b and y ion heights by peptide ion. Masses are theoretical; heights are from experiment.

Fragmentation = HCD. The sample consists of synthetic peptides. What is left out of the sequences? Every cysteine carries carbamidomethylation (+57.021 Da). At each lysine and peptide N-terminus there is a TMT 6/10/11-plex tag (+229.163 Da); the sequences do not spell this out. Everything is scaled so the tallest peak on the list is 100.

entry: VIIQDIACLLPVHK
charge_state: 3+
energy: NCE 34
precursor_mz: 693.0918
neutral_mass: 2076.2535
peakList:
  - {mz: 709.456, intensity: 100.0, annotation: "y4"}
  - {mz: 798.492, intensity: 48.0, annotation: "b5"}
  - {mz: 355.232, intensity: 36.0, annotation: "y4++"}
  - {mz: 513.335, intensity: 33.0, annotation: "y2"}
  - {mz: 982.613, intensity: 33.0, annotation: "b7"}
  - {mz: 257.171, intensity: 23.0, annotation: "y2++"}
  - {mz: 1142.644, intensity: 22.0, annotation: "b8"}
  - {mz: 376.276, intensity: 20.0, annotation: "y1"}
  - {mz: 911.576, intensity: 15.0, annotation: "b6"}
  - {mz: 1255.728, intensity: 13.0, annotation: "b9"}
  - {mz: 822.540, intensity: 11.0, annotation: "y5"}
  - {mz: 411.774, intensity: 9.0, annotation: "y5++"}
  - {mz: 555.407, intensity: 9.0, annotation: "b3"}
  - {mz: 442.323, intensity: 8.0, annotation: "b2"}
  - {mz: 1368.812, intensity: 8.0, annotation: "b10"}
  - {mz: 612.403, intensity: 7.0, annotation: "y3"}
  - {mz: 683.465, intensity: 7.0, annotation: "b4"}
  - {mz: 329.239, intensity: 4.0, annotation: "b1"}
  - {mz: 1166.692, intensity: 3.0, annotation: "y8"}
  - {mz: 306.705, intensity: 2.0, annotation: "y3++"}
  - {mz: 935.624, intensity: 2.0, annotation: "y6"}
  - {mz: 1095.655, intensity: 2.0, annotation: "y7"}
  - {mz: 548.331, intensity: 1.0, annotation: "y7++"}

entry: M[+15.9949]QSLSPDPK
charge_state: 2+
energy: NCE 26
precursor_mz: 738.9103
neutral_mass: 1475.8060
peakList:
  - {mz: 473.328, intensity: 100.0, annotation: "y2"}
  - {mz: 1004.492, intensity: 61.0, annotation: "b7"}
  - {mz: 685.408, intensity: 6.0, annotation: "y4"}
  - {mz: 792.412, intensity: 5.0, annotation: "b5"}
  - {mz: 705.380, intensity: 4.0, annotation: "b4"}
  - {mz: 772.440, intensity: 3.0, annotation: "y5"}
  - {mz: 377.206, intensity: 2.0, annotation: "b1"}
  - {mz: 505.264, intensity: 1.0, annotation: "b2"}
  - {mz: 592.296, intensity: 1.0, annotation: "b3"}
  - {mz: 885.524, intensity: 1.0, annotation: "y6"}
  - {mz: 972.556, intensity: 1.0, annotation: "y7"}
  - {mz: 1100.615, intensity: 1.0, annotation: "y8"}

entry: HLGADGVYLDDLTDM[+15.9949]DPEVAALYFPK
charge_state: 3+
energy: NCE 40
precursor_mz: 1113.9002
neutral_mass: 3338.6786
peakList:
  - {mz: 473.328, intensity: 100.0, annotation: "y2"}
  - {mz: 376.276, intensity: 26.0, annotation: "y1"}
  - {mz: 879.489, intensity: 26.0, annotation: "b7"}
  - {mz: 723.399, intensity: 25.0, annotation: "b5"}
  - {mz: 367.229, intensity: 22.0, annotation: "b1"}
  - {mz: 620.397, intensity: 22.0, annotation: "y3"}
  - {mz: 780.420, intensity: 18.0, annotation: "b6"}
  - {mz: 390.714, intensity: 15.0, annotation: "b6++"}
  - {mz: 480.313, intensity: 14.0, annotation: "b2"}
  - {mz: 1042.552, intensity: 13.0, annotation: "b8"}
  - {mz: 440.248, intensity: 12.0, annotation: "b7++"}
  - {mz: 783.460, intensity: 12.0, annotation: "y4"}
  - {mz: 1385.690, intensity: 8.0, annotation: "b11"}
  - {mz: 537.335, intensity: 7.0, annotation: "b3"}
  - {mz: 521.780, intensity: 6.0, annotation: "b8++"}
  - {mz: 608.372, intensity: 6.0, annotation: "b4"}
  - {mz: 693.349, intensity: 6.0, annotation: "b11++"}
  - {mz: 896.544, intensity: 6.0, annotation: "y5"}
  - {mz: 1155.636, intensity: 6.0, annotation: "b9"}
  - {mz: 1270.663, intensity: 6.0, annotation: "b10"}
  - {mz: 967.581, intensity: 5.0, annotation: "y6"}
  - {mz: 1038.619, intensity: 4.0, annotation: "y7"}
  - {mz: 635.835, intensity: 2.0, annotation: "b10++"}
  - {mz: 1498.774, intensity: 2.0, annotation: "b12"}
  - {mz: 578.322, intensity: 1.0, annotation: "b9++"}
  - {mz: 1714.849, intensity: 1.0, annotation: "b14"}

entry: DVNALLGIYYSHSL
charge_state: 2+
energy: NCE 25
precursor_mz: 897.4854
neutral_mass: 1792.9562
peakList:
  - {mz: 831.938, intensity: 100.0, annotation: "b13++"}
  - {mz: 1025.619, intensity: 53.0, annotation: "b8"}
  - {mz: 356.193, intensity: 50.0, annotation: "y3"}
  - {mz: 788.422, intensity: 48.0, annotation: "b12++"}
  - {mz: 855.514, intensity: 33.0, annotation: "b6"}
  - {mz: 769.352, intensity: 31.0, annotation: "y6"}
  - {mz: 1188.683, intensity: 30.0, annotation: "b9"}
  - {mz: 443.225, intensity: 29.0, annotation: "y4"}
  - {mz: 1438.778, intensity: 27.0, annotation: "b11"}
  - {mz: 912.535, intensity: 25.0, annotation: "b7"}
  - {mz: 1351.746, intensity: 25.0, annotation: "b10"}
  - {mz: 110.071, intensity: 22.0, annotation: "immonium H"}
  - {mz: 606.288, intensity: 22.0, annotation: "y5"}
  - {mz: 742.430, intensity: 22.0, annotation: "b5"}
  - {mz: 939.457, intensity: 15.0, annotation: "y8"}
  - {mz: 629.346, intensity: 9.0, annotation: "b4"}
  - {mz: 345.197, intensity: 7.0, annotation: "b1"}
  - {mz: 558.308, intensity: 6.0, annotation: "b3"}
  - {mz: 1052.541, intensity: 6.0, annotation: "y9"}
  - {mz: 444.266, intensity: 5.0, annotation: "b2"}
  - {mz: 1350.705, intensity: 5.0, annotation: "y12"}
  - {mz: 882.436, intensity: 4.0, annotation: "y7"}

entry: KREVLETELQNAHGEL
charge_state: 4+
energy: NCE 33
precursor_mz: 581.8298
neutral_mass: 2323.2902
peakList:
  - {mz: 722.432, intensity: 100.0, annotation: "b8++"}
  - {mz: 481.957, intensity: 69.0, annotation: "b8+++"}
  - {mz: 607.387, intensity: 21.0, annotation: "b6++"}
  - {mz: 778.974, intensity: 21.0, annotation: "b9++"}
  - {mz: 405.260, intensity: 19.0, annotation: "b6+++"}
  - {mz: 438.943, intensity: 19.0, annotation: "b7+++"}
  - {mz: 519.652, intensity: 19.0, annotation: "b9+++"}
  - {mz: 657.911, intensity: 19.0, annotation: "b7++"}
  - {mz: 455.225, intensity: 18.0, annotation: "y4"}
  - {mz: 562.338, intensity: 18.0, annotation: "b10+++"}
  - {mz: 600.352, intensity: 18.0, annotation: "b11+++"}
  - {mz: 640.305, intensity: 16.0, annotation: "y6"}
  - {mz: 768.363, intensity: 12.0, annotation: "y7"}
  - {mz: 843.004, intensity: 9.0, annotation: "b10++"}
  - {mz: 132.102, intensity: 8.0, annotation: "y1"}
  - {mz: 624.031, intensity: 8.0, annotation: "b12+++"}
  - {mz: 526.262, intensity: 7.0, annotation: "y5"}
  - {mz: 731.739, intensity: 7.0, annotation: "b15+++"}
  - {mz: 881.448, intensity: 7.0, annotation: "y8"}
  - {mz: 542.866, intensity: 4.0, annotation: "b5++"}
  - {mz: 900.025, intensity: 4.0, annotation: "b11++"}
  - {mz: 362.246, intensity: 3.0, annotation: "b5+++"}
  - {mz: 441.227, intensity: 3.0, annotation: "y8++"}
  - {mz: 935.544, intensity: 3.0, annotation: "b12++"}
  - {mz: 291.529, intensity: 2.0, annotation: "b3+++"}
  - {mz: 294.218, intensity: 2.0, annotation: "b1++"}
  - {mz: 486.324, intensity: 2.0, annotation: "b4++"}
  - {mz: 688.725, intensity: 2.0, annotation: "b14+++"}
  - {mz: 1010.490, intensity: 2.0, annotation: "y9"}
  - {mz: 384.685, intensity: 1.0, annotation: "y7++"}

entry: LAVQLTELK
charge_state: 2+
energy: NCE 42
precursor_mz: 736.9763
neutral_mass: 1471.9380
peakList:
  - {mz: 414.291, intensity: 100.0, annotation: "b2"}
  - {mz: 343.254, intensity: 79.0, annotation: "b1"}
  - {mz: 376.276, intensity: 51.0, annotation: "y1"}
  - {mz: 513.360, intensity: 42.0, annotation: "b3"}
  - {mz: 641.418, intensity: 37.0, annotation: "b4"}
  - {mz: 489.360, intensity: 31.0, annotation: "y2"}
  - {mz: 719.450, intensity: 19.0, annotation: "y4"}
  - {mz: 618.402, intensity: 12.0, annotation: "y3"}
  - {mz: 754.502, intensity: 11.0, annotation: "b5"}
  - {mz: 832.534, intensity: 11.0, annotation: "y5"}
  - {mz: 855.550, intensity: 6.0, annotation: "b6"}
  - {mz: 960.593, intensity: 6.0, annotation: "y6"}
  - {mz: 984.593, intensity: 6.0, annotation: "b7"}
  - {mz: 1059.661, intensity: 4.0, annotation: "y7"}
  - {mz: 1130.698, intensity: 4.0, annotation: "y8"}
  - {mz: 1097.677, intensity: 2.0, annotation: "b8"}

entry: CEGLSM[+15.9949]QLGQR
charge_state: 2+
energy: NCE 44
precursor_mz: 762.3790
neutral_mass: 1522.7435
peakList:
  - {mz: 175.119, intensity: 100.0, annotation: "y1"}
  - {mz: 576.265, intensity: 86.0, annotation: "b3"}
  - {mz: 390.201, intensity: 69.0, annotation: "b1"}
  - {mz: 689.349, intensity: 67.0, annotation: "b4"}
  - {mz: 776.381, intensity: 58.0, annotation: "b5"}
  - {mz: 519.243, intensity: 55.0, annotation: "b2"}
  - {mz: 748.377, intensity: 25.0, annotation: "y6"}
  - {mz: 360.199, intensity: 23.0, annotation: "y3"}
  - {mz: 601.342, intensity: 21.0, annotation: "y5"}
  - {mz: 473.283, intensity: 20.0, annotation: "y4"}
  - {mz: 303.178, intensity: 9.0, annotation: "y2"}
  - {mz: 923.416, intensity: 3.0, annotation: "b6"}

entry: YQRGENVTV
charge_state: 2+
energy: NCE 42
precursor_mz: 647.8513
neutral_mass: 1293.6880
peakList:
  - {mz: 489.254, intensity: 100.0, annotation: "b6++"}
  - {mz: 432.232, intensity: 50.0, annotation: "b5++"}
  - {mz: 219.134, intensity: 48.0, annotation: "y2"}
  - {mz: 521.292, intensity: 34.0, annotation: "b2"}
  - {mz: 393.234, intensity: 31.0, annotation: "b1"}
  - {mz: 977.500, intensity: 19.0, annotation: "b6"}
  - {mz: 538.788, intensity: 18.0, annotation: "b7++"}
  - {mz: 589.312, intensity: 14.0, annotation: "b8++"}
  - {mz: 118.086, intensity: 12.0, annotation: "y1"}
  - {mz: 863.457, intensity: 8.0, annotation: "b5"}
  - {mz: 367.711, intensity: 7.0, annotation: "b4++"}
  - {mz: 902.469, intensity: 5.0, annotation: "y8"}
  - {mz: 677.393, intensity: 3.0, annotation: "b3"}
  - {mz: 774.410, intensity: 3.0, annotation: "y7"}
  - {mz: 1076.569, intensity: 2.0, annotation: "b7"}
  - {mz: 734.415, intensity: 1.0, annotation: "b4"}

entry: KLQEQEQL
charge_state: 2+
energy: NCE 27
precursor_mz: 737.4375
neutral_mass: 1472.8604
peakList:
  - {mz: 671.890, intensity: 100.0, annotation: "b7++"}
  - {mz: 607.861, intensity: 54.0, annotation: "b6++"}
  - {mz: 543.340, intensity: 15.0, annotation: "b5++"}
  - {mz: 479.310, intensity: 10.0, annotation: "b4++"}
  - {mz: 587.428, intensity: 7.0, annotation: "b1"}
  - {mz: 1214.714, intensity: 7.0, annotation: "b6"}
  - {mz: 260.160, intensity: 6.0, annotation: "y2"}
  - {mz: 957.613, intensity: 6.0, annotation: "b4"}
  - {mz: 700.512, intensity: 5.0, annotation: "b2"}
  - {mz: 828.571, intensity: 4.0, annotation: "b3"}
  - {mz: 1085.672, intensity: 4.0, annotation: "b5"}
  - {mz: 389.203, intensity: 2.0, annotation: "y3"}
  - {mz: 517.262, intensity: 2.0, annotation: "y4"}

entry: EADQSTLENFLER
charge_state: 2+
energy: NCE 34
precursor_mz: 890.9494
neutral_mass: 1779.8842
peakList:
  - {mz: 545.277, intensity: 100.0, annotation: "b3"}
  - {mz: 175.119, intensity: 55.0, annotation: "y1"}
  - {mz: 1236.622, intensity: 51.0, annotation: "y10"}
  - {mz: 359.213, intensity: 43.0, annotation: "b1"}
  - {mz: 678.357, intensity: 34.0, annotation: "y5"}
  - {mz: 861.415, intensity: 22.0, annotation: "b6"}
  - {mz: 1422.686, intensity: 21.0, annotation: "y12"}
  - {mz: 1103.542, intensity: 20.0, annotation: "b8"}
  - {mz: 430.250, intensity: 18.0, annotation: "b2"}
  - {mz: 673.335, intensity: 18.0, annotation: "b4"}
  - {mz: 1217.585, intensity: 15.0, annotation: "b9"}
  - {mz: 974.499, intensity: 14.0, annotation: "b7"}
  - {mz: 760.367, intensity: 13.0, annotation: "b5"}
  - {mz: 1108.563, intensity: 13.0, annotation: "y9"}
  - {mz: 1351.649, intensity: 11.0, annotation: "y11"}
  - {mz: 564.314, intensity: 9.0, annotation: "y4"}
  - {mz: 920.484, intensity: 9.0, annotation: "y7"}
  - {mz: 1021.531, intensity: 9.0, annotation: "y8"}
  - {mz: 1364.653, intensity: 9.0, annotation: "b10"}
  - {mz: 807.400, intensity: 8.0, annotation: "y6"}
  - {mz: 1606.780, intensity: 8.0, annotation: "b12"}
  - {mz: 417.246, intensity: 6.0, annotation: "y3"}
  - {mz: 304.162, intensity: 5.0, annotation: "y2"}
  - {mz: 1477.737, intensity: 4.0, annotation: "b11"}

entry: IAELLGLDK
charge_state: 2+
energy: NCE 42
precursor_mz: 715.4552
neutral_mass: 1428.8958
peakList:
  - {mz: 376.276, intensity: 100.0, annotation: "y1"}
  - {mz: 543.334, intensity: 72.0, annotation: "b3"}
  - {mz: 343.254, intensity: 68.0, annotation: "b1"}
  - {mz: 656.418, intensity: 37.0, annotation: "b4"}
  - {mz: 414.291, intensity: 36.0, annotation: "b2"}
  - {mz: 661.408, intensity: 32.0, annotation: "y4"}
  - {mz: 491.303, intensity: 19.0, annotation: "y2"}
  - {mz: 774.492, intensity: 16.0, annotation: "y5"}
  - {mz: 769.502, intensity: 15.0, annotation: "b5"}
  - {mz: 826.524, intensity: 14.0, annotation: "b6"}
  - {mz: 544.332, intensity: 12.0, annotation: "y8++"}
  - {mz: 887.576, intensity: 9.0, annotation: "y6"}
  - {mz: 604.387, intensity: 7.0, annotation: "y3"}
  - {mz: 1054.635, intensity: 4.0, annotation: "b8"}
  - {mz: 939.608, intensity: 3.0, annotation: "b7"}
  - {mz: 1016.619, intensity: 3.0, annotation: "y7"}
  - {mz: 1087.656, intensity: 3.0, annotation: "y8"}